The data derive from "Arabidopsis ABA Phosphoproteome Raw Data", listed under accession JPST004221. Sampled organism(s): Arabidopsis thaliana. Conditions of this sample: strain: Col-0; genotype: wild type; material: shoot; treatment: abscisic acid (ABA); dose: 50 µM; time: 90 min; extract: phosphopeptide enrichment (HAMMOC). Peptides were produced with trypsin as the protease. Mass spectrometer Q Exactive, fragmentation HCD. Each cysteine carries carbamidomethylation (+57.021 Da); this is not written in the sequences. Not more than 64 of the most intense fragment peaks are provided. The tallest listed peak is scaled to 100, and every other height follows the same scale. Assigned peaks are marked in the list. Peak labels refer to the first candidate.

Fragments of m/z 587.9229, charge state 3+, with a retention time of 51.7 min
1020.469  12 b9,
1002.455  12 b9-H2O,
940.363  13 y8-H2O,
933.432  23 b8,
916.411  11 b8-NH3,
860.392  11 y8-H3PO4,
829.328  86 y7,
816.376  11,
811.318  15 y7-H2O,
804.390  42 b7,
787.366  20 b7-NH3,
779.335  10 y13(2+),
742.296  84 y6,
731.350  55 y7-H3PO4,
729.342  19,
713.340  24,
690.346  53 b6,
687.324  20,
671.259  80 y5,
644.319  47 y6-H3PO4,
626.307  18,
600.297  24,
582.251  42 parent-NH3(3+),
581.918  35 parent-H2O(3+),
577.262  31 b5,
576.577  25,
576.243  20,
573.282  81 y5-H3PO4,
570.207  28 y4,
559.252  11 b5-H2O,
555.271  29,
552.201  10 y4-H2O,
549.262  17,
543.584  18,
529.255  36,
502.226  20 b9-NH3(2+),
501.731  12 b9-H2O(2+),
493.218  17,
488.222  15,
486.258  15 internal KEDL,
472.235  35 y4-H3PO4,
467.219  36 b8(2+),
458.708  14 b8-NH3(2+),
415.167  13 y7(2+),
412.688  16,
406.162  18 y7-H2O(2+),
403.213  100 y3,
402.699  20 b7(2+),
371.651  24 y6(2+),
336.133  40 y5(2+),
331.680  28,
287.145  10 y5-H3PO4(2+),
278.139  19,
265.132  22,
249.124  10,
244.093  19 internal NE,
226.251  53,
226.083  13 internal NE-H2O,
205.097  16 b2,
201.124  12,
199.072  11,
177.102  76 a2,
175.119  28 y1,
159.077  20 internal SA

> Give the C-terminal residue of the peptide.
R, that is, arginine.

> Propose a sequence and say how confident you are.
GFKEDLNESATS(ph)PMR (0.99)

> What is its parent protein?
At1g01440 (At1g01440, Q6NQ63), residues 22 to 36 (not unique: other genes encoding it, 2).

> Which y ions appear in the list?
y1, y3, y4, y5, y6, y7 and y13.

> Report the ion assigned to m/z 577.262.
For m/z 577.262, the assignment is b5: the first 5 residues (GFKED), charge 1+.